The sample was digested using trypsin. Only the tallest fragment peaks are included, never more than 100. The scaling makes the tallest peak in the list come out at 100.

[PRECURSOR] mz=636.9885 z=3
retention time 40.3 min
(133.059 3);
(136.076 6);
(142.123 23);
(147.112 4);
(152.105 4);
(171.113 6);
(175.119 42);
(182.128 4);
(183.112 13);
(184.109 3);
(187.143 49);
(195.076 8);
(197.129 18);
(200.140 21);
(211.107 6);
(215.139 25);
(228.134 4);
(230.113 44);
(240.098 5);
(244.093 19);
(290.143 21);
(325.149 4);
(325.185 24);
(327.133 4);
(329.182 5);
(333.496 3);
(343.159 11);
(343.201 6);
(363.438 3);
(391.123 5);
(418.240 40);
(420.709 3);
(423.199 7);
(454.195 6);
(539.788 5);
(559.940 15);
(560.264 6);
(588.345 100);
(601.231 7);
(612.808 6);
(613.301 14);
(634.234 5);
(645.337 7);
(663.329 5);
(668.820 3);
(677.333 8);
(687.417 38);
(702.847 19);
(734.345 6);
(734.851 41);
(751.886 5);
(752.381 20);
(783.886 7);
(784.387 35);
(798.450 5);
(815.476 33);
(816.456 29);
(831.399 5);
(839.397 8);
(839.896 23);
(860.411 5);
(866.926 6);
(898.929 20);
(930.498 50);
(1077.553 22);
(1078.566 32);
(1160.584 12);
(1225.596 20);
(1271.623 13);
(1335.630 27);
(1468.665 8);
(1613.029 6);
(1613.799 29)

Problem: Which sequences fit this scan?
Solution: ITQVDQM[Oxidation]FDQVGIKDR, very high, 99%

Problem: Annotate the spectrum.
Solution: 171.113 [internal-GI], 175.119 [y1], 187.143 [a2], 197.129 [b2-H2O], 200.140 [internal-QV-CO], 215.139 [b2], 228.134 [internal-QV], 230.113 [internal-TQ], 244.093 [internal-DQ], 290.143 [y2], 325.185 [b3-H2O], 329.182 [internal-TQV], 343.159 [internal-QVD], 343.201 [b3], 418.240 [y3], 588.345 [y5], 612.808 [y10++], 687.417 [y6], 734.345 [y12++], 751.886 [y13-CH4SO++], 783.886 [y13++], 798.450 [y7-NH3], 815.476 [y7], 839.397 [y14-NH3++], 930.498 [y8], 1077.553 [y9], 1335.630 [y11-NH3]

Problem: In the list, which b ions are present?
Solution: b2 and b3.

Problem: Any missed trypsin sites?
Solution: The count is 1, after K14.

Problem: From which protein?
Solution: Succinate dehydrogenase [ubiquinone] flavoprotein subunit, mitochondrial (SMACR_01605, A0A8S9A099), residues 541 to 556.